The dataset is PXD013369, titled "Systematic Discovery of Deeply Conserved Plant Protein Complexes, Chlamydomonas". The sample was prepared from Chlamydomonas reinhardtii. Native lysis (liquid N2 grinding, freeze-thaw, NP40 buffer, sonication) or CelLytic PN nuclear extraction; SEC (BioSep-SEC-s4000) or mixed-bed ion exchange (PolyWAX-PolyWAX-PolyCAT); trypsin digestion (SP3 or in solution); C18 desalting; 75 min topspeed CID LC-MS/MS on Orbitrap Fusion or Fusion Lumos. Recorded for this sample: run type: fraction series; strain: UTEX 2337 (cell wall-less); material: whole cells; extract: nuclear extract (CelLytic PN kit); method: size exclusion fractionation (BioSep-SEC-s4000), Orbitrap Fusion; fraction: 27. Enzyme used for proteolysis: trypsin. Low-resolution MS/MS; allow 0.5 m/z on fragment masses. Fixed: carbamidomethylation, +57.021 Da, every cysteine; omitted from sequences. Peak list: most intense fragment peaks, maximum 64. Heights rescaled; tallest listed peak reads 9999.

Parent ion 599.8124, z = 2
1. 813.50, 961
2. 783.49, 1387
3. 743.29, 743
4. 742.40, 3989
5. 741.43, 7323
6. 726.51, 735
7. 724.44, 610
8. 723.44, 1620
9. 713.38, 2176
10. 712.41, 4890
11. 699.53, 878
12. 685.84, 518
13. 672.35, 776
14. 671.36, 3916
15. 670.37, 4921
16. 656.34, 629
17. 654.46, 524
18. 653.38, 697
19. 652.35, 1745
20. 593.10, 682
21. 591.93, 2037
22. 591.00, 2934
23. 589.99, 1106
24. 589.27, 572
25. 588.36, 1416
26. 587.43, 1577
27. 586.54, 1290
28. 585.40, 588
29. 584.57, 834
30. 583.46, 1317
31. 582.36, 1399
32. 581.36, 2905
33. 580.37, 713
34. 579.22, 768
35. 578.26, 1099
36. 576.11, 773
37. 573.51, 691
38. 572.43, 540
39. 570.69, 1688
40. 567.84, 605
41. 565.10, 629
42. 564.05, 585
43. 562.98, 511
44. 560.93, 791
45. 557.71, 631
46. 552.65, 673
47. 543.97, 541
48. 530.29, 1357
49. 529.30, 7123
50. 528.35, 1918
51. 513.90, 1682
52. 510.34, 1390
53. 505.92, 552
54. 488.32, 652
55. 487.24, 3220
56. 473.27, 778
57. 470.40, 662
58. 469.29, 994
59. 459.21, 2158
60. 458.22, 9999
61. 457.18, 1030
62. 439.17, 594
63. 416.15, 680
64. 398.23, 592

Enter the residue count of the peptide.
The peptide has 14 residues.

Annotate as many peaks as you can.
458.22 = y4+; 529.30 = y5+; 671.36 = y7+; 742.40 = y8+; 813.50 = y9+; 513.90 = y12++; 457.18 = b6+; 528.35 = b7+; 670.37 = b9+; 741.43 = b10+; 439.17 = b6-H2O+; 510.34 = b7-H2O+; 581.36 = b8-H2O+; 652.35 = b9-H2O+; 723.44 = b10-H2O+; 591.00 = parent-H2O++; 459.21 = y4+ 13C; 530.29 = y5+ 13C; 672.35 = y7+ 13C; 743.29 = y8+ 13C

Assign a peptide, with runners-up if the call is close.
ATAAAAAAAAPADR (99%)

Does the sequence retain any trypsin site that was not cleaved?
Zero.

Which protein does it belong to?
RRM domain-containing protein (CHLRE_16g685200v5, A0A2K3CUS5), residues 776 to 789.

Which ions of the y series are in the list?
y4, y5, y7, y8, y9 and y12.

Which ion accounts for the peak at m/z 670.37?
Ion b9+ is the peak at m/z 670.37: the first 9 residues (ATAAAAAAA), charge 1+.